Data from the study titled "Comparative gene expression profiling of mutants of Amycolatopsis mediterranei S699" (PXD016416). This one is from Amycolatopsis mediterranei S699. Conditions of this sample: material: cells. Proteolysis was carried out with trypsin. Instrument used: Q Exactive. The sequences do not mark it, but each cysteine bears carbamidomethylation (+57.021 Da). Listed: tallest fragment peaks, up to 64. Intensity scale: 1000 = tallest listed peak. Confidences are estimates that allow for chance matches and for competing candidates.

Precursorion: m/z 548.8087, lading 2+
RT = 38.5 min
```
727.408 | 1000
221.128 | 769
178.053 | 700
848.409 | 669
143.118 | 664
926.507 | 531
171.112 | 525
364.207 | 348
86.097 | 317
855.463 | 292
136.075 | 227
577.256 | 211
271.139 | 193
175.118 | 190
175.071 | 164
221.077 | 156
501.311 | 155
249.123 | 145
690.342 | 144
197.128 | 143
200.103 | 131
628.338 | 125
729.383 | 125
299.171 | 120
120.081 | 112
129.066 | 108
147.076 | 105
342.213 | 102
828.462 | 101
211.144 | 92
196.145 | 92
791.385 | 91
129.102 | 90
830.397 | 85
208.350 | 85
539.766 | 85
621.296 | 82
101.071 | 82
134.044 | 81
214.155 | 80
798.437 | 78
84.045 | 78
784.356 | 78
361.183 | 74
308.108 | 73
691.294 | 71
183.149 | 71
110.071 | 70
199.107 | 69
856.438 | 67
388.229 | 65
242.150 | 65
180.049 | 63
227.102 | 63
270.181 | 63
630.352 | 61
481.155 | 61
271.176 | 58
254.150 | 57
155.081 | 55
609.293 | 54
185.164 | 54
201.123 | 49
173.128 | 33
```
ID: AVAGAPELAAAR, 99%
PTMs: none
Elemental formula: C47H81N15O15
Theoretical neutral mass: 1095.6037 Da
Error: -0.7 ppm
Matched intensity: 46%
Bond coverage: 8 of 11
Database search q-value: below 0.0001
Observed mass: 1095.603 Da
Ion assignments: 175.118 (y1), 388.229 (y4), 501.311 (y5), 630.352 (y6), 727.408 (y7), 364.207 (y7^2), 798.437 (y8), 855.463 (y9), 926.507 (y10), 171.112 (b2), 242.150 (b3), 299.171 (b4), 143.118 (a2), 214.155 (a3), 271.176 (a4), 101.071 (int. AG-CO), 129.066 (int. AG), 199.107 (int. PE-CO), 200.103 (int. AGA), 227.102 (int. PE), 84.045 (immonium E-H2O), 86.097 (immonium L/I)